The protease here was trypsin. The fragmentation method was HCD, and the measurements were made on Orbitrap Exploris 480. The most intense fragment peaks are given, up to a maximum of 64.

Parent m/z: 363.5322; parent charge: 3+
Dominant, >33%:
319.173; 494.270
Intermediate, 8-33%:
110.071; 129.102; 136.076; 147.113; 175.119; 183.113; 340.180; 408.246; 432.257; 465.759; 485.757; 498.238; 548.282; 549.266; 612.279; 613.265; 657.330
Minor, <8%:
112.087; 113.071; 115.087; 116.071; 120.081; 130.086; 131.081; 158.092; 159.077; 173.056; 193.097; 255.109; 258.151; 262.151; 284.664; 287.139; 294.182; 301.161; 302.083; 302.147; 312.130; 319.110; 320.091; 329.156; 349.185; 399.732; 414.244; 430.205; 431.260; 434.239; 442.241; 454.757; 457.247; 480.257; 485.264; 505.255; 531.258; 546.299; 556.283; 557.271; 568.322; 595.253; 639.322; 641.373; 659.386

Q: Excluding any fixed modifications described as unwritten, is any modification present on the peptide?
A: Modifications to report: none.

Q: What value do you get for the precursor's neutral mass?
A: From (m/z − 1.00728) × 3 we get 1087.575 Da.

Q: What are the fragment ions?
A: {"175.119": "y1 +R", "262.151": "y2 +S", "319.173": "y3 +G", "432.257": "y4 +I", "546.299": "y5 +N", "659.386": "y6 +L", "408.246": "y7 2+ +R", "465.759": "y8 2+ +D", "494.270": "y9 2+ +G", "159.077": "b2 +TG", "430.205": "b4 +DR", "657.330": "b6 +LN", "158.092": "y1-NH3", "301.161": "y3-H2O", "302.147": "y3-NH3", "414.244": "y4-H2O", "641.373": "y6-H2O", "399.732": "y7-NH3 2+", "457.247": "y8-NH3 2+", "485.264": "y9-H2O 2+", "485.757": "y9-NH3 2+", "639.322": "b6-H2O", "131.081": "a2", "173.056": "internal GD", "329.156": "internal GDR", "442.241": "internal GDRL", "112.087": "imm(R-NH3)"}

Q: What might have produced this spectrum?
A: TGDRLNIGSR (0.99)

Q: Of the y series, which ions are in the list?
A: y1, y2, y3, y4, y5, y6, y7, y8 and y9.

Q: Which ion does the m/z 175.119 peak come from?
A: m/z 175.119 is due to y1, that is, the last residue (R), charge 1+.